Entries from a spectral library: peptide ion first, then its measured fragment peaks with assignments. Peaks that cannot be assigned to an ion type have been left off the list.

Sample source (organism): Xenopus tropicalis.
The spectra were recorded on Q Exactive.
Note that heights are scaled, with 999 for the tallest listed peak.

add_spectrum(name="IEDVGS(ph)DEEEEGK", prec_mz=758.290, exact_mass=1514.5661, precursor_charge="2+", data=[(961.3712, 999, "y9-H3PO4"), (358.1602, 894, "b3"), (215.1384, 869, "a2"), (243.1330, 705, "b2"), (1175.4618, 470, "y11-H3PO4"), (187.1078, 363, "y2-NH3"), (204.1345, 330, "y2"), (1060.4486, 272, "y10-H3PO4"), (333.1755, 196, "y3"), (462.2159, 179, "y4"), (129.1022, 176, "y1-H2O"), (245.0758, 170, "internal ED"), (591.2587, 149, "y5"), (720.3018, 130, "y6"), (1158.4308, 127, "y10"), (835.3249, 121, "y7"), (315.1653, 117, "y3-H2O"), (444.2056, 77, "y4-H2O"), (1304.5013, 70, "y12-H3PO4"), (904.3438, 66, "y8-H3PO4"), (215.1028, 57, "internal DV"), (227.0662, 55, "internal ED-H2O"), (1059.3301, 53, "y9"), (259.0922, 42, "internal EE"), (340.1484, 39, "b3-H2O"), (702.2972, 36, "y6-H2O"), (147.1127, 34, "y1"), (241.0833, 30, "internal EE-H2O")])
Certainty: 99%